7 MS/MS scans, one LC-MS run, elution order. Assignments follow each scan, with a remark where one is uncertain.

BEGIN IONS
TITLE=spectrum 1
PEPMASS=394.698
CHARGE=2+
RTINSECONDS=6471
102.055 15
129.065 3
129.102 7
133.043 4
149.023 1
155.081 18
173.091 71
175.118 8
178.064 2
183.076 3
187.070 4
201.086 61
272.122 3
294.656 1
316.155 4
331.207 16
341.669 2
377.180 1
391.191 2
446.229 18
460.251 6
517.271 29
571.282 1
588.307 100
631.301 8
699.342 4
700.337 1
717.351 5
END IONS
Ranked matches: {"AQ[Deamidated]AGEGVR": 0.99}
Modified residues: deamidation on Q2 | Molecular formula: C31H53N11O13 | Matched intensity: 83% | Neutral mass: 787.381 Da
Labelled peaks: 175.118 y1 +R | 331.207 y3 +GV | 460.251 y4 +E | 517.271 y5 +G | 588.307 y6 +A | 294.656 y6(2+) | 717.351 y7 +Q[Deamidated] | 201.086 b2 +AQ[Deamidated] | 272.122 b3 +A | 571.282 y6-NH3 | 699.342 y7-H2O | 183.076 b2-H2O | 173.091 a2 | 129.065 internal AG | 187.070 internal GE | 102.055 E immonium

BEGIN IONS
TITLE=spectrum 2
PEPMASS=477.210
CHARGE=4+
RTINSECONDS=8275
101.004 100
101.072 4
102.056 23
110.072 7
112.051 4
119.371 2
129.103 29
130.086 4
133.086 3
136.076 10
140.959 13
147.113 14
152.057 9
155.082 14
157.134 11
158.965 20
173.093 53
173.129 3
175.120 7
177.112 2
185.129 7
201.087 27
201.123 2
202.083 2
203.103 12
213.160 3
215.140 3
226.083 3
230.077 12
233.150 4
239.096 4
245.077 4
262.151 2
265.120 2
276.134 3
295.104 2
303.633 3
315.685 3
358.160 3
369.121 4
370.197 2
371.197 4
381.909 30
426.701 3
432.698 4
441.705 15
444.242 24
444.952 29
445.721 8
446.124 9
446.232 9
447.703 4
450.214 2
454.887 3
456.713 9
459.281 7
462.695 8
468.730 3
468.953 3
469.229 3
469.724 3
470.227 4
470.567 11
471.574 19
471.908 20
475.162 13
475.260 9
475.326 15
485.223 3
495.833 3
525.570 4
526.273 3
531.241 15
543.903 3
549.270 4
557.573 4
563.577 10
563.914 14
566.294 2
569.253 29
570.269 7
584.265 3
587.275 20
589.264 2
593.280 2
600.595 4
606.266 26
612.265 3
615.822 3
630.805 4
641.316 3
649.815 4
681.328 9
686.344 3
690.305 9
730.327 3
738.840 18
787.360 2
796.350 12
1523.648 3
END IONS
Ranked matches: {"AENDDTYKDDVNHNQK": 0.99}
Modified residues: none | Molecular formula: C77H116N24O33 | Matched intensity: 29% | Neutral mass: 1904.811 Da
Labelled peaks: 147.113 y1 +K | 526.273 y4 +HNQ | 370.197 y6(2+) +VN | 485.223 y8(2+) +DD | 549.270 y9(2+) +K | 630.805 y10(2+) +Y | 681.328 y11(2+) +T | 738.840 y12(2+) +D | 796.350 y13(2+) +D | 531.241 y13(3+) | 569.253 y14(3+) +N | 612.265 y15(3+) +E | 201.087 b2 +AE | 129.103 y1-H2O | 130.086 y1-NH3 | 730.327 y12-NH3(2+) | 787.360 y13-H2O(2+) | 173.093 a2 | 101.072 Q immonium | 102.056 E immonium | 110.072 H immonium | 136.076 Y immonium

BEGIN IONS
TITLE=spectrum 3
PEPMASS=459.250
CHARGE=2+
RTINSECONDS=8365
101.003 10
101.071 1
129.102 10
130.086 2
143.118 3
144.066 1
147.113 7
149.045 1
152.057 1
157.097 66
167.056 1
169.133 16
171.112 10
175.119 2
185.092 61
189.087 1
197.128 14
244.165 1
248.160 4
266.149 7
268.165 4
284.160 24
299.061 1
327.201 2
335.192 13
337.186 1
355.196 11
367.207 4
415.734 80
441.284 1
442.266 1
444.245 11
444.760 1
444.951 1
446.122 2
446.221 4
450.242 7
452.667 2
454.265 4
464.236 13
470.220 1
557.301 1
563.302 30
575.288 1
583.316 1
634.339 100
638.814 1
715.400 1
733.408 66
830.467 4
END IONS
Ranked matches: {"SPVAVQ[Deamidated]STK": 0.99}
Modified residues: deamidation on Q6 | Molecular formula: C39H68N10O15 | Matched intensity: 93% | Neutral mass: 916.485 Da
Labelled peaks: 147.113 y1 +K | 248.160 y2 +T | 335.192 y3 +S | 464.236 y4 +Q[Deamidated] | 563.302 y5 +V | 634.339 y6 +A | 733.408 y7 +V | 367.207 y7(2+) | 830.467 y8 +P | 415.734 y8(2+) | 185.092 b2 +SP | 284.160 b3 +V | 355.196 b4 +A | 454.265 b5 +V | 129.102 y1-H2O | 130.086 y1-NH3 | 446.221 y4-H2O | 715.400 y7-H2O | 266.149 b3-H2O | 337.186 b4-H2O | 157.097 a2 | 327.201 a4 | 450.242 precursor-H2O(2+) | 143.118 internal VA-CO | 169.133 internal PV-CO | 171.112 internal VA | 189.087 internal ST | 197.128 internal PV | 268.165 internal PVA

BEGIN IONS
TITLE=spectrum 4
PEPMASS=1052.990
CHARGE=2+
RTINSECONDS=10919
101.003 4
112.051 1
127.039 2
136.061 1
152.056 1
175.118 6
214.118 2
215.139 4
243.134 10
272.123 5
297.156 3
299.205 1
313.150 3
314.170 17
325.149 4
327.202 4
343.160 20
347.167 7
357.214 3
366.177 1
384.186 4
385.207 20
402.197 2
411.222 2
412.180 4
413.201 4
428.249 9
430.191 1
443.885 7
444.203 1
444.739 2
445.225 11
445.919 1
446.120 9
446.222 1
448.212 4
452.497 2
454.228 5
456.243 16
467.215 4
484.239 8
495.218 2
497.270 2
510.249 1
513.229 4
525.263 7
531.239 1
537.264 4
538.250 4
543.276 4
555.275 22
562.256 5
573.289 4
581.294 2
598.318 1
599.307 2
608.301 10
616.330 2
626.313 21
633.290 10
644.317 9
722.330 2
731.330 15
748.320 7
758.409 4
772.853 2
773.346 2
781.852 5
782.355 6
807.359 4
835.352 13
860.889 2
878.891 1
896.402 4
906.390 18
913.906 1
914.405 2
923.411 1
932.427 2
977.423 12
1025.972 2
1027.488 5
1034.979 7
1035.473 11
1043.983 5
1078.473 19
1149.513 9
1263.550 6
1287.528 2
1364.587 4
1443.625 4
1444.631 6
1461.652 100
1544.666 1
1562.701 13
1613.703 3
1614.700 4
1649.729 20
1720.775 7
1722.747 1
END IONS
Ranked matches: {"IQ[Deamidated]AAASTPTNATAASDANTGDR": 0.99}
Modified residues: deamidation on Q2 | Molecular formula: C83H137N27O37 | Matched intensity: 70% | Neutral mass: 2103.965 Da
Labelled peaks: 175.118 y1 +R | 347.167 y3 +GD | 448.212 y4 +T | 562.256 y5 +N | 633.290 y6 +A | 748.320 y7 +D | 835.352 y8 +S | 906.390 y9 +A | 977.423 y10 +A | 1078.473 y11 +T | 1149.513 y12 +A | 1263.550 y13 +N | 1364.587 y14 +T | 1461.652 y15 +P | 731.330 y15(2+) | 1562.701 y16 +T | 781.852 y16(2+) | 1649.729 y17 +S | 1720.775 y18 +A | 860.889 y18(2+) | 896.402 y19(2+) +A | 243.134 b2 +IQ[Deamidated] | 314.170 b3 +A | 385.207 b4 +A | 456.243 b5 +A | 543.276 b6 +S | 644.317 b7 +T | 1444.631 y15-NH3 | 722.330 y15-H2O(2+) | 772.853 y16-H2O(2+) | 773.346 y16-NH3(2+) | 923.411 y20-NH3(2+) | 525.263 b6-H2O | 626.313 b7-H2O | 215.139 a2 | 357.214 a4 | 428.249 a5 | 616.330 a7 | 1043.983 precursor-H2O(2+) | 214.118 internal AAA | 272.123 internal Q[Deamidated]AA | 313.150 internal PTN | 343.160 internal Q[Deamidated]AAA | 384.186 internal PTNA | 782.355 y16(2+)+i

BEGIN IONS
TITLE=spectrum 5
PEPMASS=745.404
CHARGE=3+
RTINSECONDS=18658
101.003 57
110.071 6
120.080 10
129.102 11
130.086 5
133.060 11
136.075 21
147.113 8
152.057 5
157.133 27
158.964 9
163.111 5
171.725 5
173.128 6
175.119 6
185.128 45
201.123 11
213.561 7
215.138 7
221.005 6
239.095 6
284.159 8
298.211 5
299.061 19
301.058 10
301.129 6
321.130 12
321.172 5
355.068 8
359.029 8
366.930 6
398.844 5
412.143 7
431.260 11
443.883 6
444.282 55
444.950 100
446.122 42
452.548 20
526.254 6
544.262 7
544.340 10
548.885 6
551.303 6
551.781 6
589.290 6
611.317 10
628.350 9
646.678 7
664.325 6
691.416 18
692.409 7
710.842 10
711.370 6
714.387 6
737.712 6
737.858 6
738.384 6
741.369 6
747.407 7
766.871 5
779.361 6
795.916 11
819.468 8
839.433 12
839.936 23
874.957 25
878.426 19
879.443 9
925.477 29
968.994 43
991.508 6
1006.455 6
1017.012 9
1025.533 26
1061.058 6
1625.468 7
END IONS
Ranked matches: {"LALSTASGLAHLHMEIVGTQGK": 0.90}
Modified residues: none | Molecular formula: C97H164N28O30S | Matched intensity: 28% | Neutral mass: 2233.190 Da
Labelled peaks: 147.113 y1 +K | 795.916 y15(2+) | 839.433 y16(2+) +S | 874.957 y17(2+) +A | 925.477 y18(2+) +T | 968.994 y19(2+) +S | 1025.533 y20(2+) +L | 1061.058 y21(2+) +A | 185.128 b2 +LA | 298.211 b3 +L | 129.102 y1-H2O | 130.086 y1-NH3 | 1017.012 y20-NH3(2+) | 157.133 a2 | 110.071 H immonium | 839.936 y16(2+)+i

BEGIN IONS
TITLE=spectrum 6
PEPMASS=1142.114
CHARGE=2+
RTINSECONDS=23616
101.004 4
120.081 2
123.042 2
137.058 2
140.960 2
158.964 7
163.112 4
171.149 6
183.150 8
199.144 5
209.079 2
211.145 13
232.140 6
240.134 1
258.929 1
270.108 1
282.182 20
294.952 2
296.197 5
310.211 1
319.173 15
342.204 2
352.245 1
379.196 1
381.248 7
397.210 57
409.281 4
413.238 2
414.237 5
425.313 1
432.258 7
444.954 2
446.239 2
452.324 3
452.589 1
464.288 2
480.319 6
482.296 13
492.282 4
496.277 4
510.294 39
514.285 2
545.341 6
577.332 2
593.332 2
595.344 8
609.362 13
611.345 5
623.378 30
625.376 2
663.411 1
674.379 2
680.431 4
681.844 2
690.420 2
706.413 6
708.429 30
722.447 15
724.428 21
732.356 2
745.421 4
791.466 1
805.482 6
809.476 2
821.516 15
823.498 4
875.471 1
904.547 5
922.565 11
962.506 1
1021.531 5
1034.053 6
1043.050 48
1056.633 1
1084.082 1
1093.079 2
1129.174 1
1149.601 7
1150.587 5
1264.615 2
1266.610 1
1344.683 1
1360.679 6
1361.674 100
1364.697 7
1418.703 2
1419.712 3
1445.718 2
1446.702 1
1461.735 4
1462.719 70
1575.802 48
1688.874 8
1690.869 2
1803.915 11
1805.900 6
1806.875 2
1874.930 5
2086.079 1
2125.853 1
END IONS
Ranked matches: {"VVPLADIITPN[Deamidated]QFEAELLSGR": 0.75, "VVPLADIITPNQ[Deamidated]FEAELLSGR": 0.20}
Neutral mass: 2282.213 Da
Labelled peaks (best match): 232.140 y2 +GR | 319.173 y3 +S | 432.258 y4 +L | 545.341 y5 +L | 674.379 y6 +E | 745.421 y7 +A | 1021.531 y9 +FE | 1149.601 y10 +Q | 1264.615 y11 +N[Deamidated] | 1361.674 y12 +P | 1462.719 y13 +T | 1575.802 y14 +I | 1688.874 y15 +I | 1803.915 y16 +D | 1874.930 y17 +A | 1043.050 y19(2+) +PL | 199.144 b2 +VV | 296.197 b3 +P | 409.281 b4 +L | 480.319 b5 +A | 595.344 b6 +D | 708.429 b7 +I | 821.516 b8 +I | 922.565 b9 +T | 1034.053 y19-H2O(2+) | 1084.082 y20-NH3(2+) | 577.332 b6-H2O | 690.420 b7-H2O | 904.547 b9-H2O | 171.149 a2 | 452.324 a5 | 680.431 a7 | 183.150 internal PL-CO | 211.145 internal PL | 282.182 internal PLA | 310.211 internal VPL | 342.204 internal DII | 381.248 internal VPLA | 397.210 internal PLAD | 413.238 internal LADI | 510.294 internal PLADI | 623.378 internal PLADII | 120.081 F immonium

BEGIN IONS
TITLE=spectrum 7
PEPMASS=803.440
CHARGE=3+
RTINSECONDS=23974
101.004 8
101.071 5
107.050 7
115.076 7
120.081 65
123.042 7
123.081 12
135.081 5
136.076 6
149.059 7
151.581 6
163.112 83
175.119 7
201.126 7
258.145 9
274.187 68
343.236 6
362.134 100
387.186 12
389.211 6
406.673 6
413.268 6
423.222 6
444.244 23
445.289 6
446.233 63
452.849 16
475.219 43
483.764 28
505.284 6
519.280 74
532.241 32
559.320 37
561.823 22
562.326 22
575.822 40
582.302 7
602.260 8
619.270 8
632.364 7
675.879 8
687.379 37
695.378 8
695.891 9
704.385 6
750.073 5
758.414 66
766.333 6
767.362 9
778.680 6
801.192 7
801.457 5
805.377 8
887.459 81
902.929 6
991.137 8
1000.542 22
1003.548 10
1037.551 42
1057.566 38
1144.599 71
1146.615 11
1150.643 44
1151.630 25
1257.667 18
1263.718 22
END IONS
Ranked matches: {"FGAQLAHIQALISGIEAQLGDVR picked at isotope +1": 0.90}
Modified residues: none | Molecular formula: C107H175N31O32 | Matched intensity: 60% | Neutral mass: 2407.298 Da (M+1 peak)
Labelled peaks: 175.119 y1 +R | 274.187 y2 +V | 389.211 y3 +D | 446.233 y4 +G | 559.320 y5 +L | 687.379 y6 +Q | 758.414 y7 +A | 887.459 y8 +E | 1000.542 y9 +I | 1057.566 y10 +G | 1144.599 y11 +S | 1257.667 y12 +I | 483.764 b9(2+) | 1037.551 b10 +A | 519.280 b10(2+) | 1150.643 b11 +L | 575.822 b11(2+) | 1263.718 b12 +I | 632.364 b12(2+) | 675.879 b13(2+) +S | 704.385 b14(2+) +G | 695.378 b14-H2O(2+) | 258.145 internal ISG | 387.186 internal SGIE | 101.071 Q immonium | 120.081 F immonium

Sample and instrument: Taxon: Homo sapiens. Sample conditions: extract: multidrug inhibitor bead kinase enrichment; method: 2 m monolithic silica-C18 column, Q Exactive. Protease used: trypsin. Which fragmentation method? HCD.